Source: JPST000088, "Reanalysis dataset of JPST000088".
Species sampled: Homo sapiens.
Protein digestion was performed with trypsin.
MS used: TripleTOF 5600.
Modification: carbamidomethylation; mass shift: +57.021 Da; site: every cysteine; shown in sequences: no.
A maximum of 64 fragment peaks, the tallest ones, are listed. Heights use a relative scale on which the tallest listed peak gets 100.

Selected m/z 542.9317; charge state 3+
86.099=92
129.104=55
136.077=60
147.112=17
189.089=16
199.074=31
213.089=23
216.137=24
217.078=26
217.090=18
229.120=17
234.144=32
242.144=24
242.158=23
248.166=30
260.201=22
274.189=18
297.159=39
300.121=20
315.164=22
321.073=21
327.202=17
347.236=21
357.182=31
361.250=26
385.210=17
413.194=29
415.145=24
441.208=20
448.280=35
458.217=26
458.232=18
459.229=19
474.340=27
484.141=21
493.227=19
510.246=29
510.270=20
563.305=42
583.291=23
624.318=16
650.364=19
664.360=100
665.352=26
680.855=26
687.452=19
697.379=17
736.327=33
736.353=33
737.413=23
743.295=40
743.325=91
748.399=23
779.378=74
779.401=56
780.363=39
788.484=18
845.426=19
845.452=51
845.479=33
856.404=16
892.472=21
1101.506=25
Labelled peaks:
ion	m/z
y1 +K	147.112
y2 +S	234.144
y3 +I	347.236
y4 +T	448.280
y5 +D	563.305
y6 +T	664.360
y7 +D	779.378
y8 +L	892.472
b3 +LQD	357.182
b4 +T	458.232
y1-H2O	129.104
y2-H2O	216.137
b4-NH3	441.208
Imm-L/I	86.099
Imm-Y	136.077
Top hit: LQDTYNLDTDTISK (0.99)
Mods: none | Elemental formula: C69H111N17O28 | Theoretical neutral mass: 1625.7784 Da | Precursor mass error: -3.2 ppm | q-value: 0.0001 | Source protein: Prolyl 4-hydroxylase subunit alpha-1 (P4HA1, P13674) | Residues whose order the peaks leave open: L1-D3, Y5-N6